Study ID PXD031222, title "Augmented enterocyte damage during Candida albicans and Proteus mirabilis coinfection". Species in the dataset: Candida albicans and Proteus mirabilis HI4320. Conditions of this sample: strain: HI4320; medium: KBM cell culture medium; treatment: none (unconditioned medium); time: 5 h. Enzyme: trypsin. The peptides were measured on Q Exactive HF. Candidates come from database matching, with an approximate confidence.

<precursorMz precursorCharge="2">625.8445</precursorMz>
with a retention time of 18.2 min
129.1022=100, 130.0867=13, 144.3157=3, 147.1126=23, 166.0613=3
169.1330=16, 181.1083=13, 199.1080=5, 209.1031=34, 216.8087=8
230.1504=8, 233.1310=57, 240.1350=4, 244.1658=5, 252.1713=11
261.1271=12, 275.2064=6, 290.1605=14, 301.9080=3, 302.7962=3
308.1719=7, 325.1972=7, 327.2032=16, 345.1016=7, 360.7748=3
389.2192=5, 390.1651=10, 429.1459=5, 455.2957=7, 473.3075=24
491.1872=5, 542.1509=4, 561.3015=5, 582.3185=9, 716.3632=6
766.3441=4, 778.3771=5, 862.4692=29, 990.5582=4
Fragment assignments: y1 (147.11) | y2 (275.21) | y4 (473.31) | y7 (862.47) | y8 (990.56) | b2 (261.13) | b3 (389.22) | b6 (778.38) | y1-H2O (129.10) | y1-NH3 (130.09) | y4-H2O (455.30) | a2 (233.13) | int(PTK) (327.20) | int(PYE) (390.17) | int(PYEPTK) (716.36)
Ranking:
1. M(+15.99)LKPYEPTKK (high, 99%)
Modified residues: oxidation on M1; Formula: C57H95N13O16S; Explained intensity: 63%; Precursor neutral mass: 1249.674 Da; Order not fixed by the main ion series: M1-L2, P4-E6, P7-T8